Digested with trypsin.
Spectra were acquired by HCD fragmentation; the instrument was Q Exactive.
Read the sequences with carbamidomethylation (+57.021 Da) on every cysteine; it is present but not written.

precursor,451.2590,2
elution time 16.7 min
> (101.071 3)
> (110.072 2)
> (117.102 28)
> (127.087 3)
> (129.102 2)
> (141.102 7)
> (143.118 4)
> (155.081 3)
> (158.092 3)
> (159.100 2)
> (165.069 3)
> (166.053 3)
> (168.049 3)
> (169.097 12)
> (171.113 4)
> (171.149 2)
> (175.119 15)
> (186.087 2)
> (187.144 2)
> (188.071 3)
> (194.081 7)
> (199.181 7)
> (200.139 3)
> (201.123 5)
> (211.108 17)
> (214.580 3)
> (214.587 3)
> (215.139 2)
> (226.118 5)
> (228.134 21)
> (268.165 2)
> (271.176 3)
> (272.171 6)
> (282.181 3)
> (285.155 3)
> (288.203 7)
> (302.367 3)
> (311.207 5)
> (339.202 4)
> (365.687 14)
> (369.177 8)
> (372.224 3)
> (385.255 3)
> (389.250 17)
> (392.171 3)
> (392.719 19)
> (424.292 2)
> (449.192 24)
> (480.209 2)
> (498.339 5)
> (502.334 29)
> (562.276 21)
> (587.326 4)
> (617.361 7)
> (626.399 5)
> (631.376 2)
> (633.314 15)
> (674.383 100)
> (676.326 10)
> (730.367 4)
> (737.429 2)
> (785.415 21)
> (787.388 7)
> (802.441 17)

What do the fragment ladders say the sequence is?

Taking the precursor at m/z 451.2590 with its charge of 2+, we get a neutral mass of 900.503 Da.

y series | from C-terminus | start H2O + H+ (19.018):
y1 175.119: +156.101 = R
y2 288.203: +113.084 = L/I
y3 389.250: +101.047 = T
y4 502.334: +113.084 = L/I
y5 617.361: +115.027 = D
y6 674.383: +57.022 = G
y7 802.441: +128.058 = Q
From the final y ion to the whole peptide (MH+): 99.07 = V

b-ion series, N-terminus onward, starting at 1.007 (a proton):
b2 228.134: +227.127 = a gap that fits A + R, or L/I + N, or Q + V (order open)
b3 285.155: +57.021 = G

The peptide assignment is VQGDITLR, for which the calculated mass is 900.503 Da. The masses do not tell L from I, so that choice is not read from the ladders.

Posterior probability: 0.99
Marked peaks:
101.07: imm. Q
158.09: y1-NH3+
175.12: y1+
186.09: internal QG
187.14: internal IT-CO
200.14: a2+
211.11: b2-NH3+
215.14: internal IT
228.13: b2+
271.18: y2-NH3+
285.16: b3+
288.20: y2+
372.22: y3-NH3+
389.25: y3+
392.72: y7-H2O++
502.33: y4+
617.36: y5+
674.38: y6+
785.42: y7-NH3+
802.44: y7+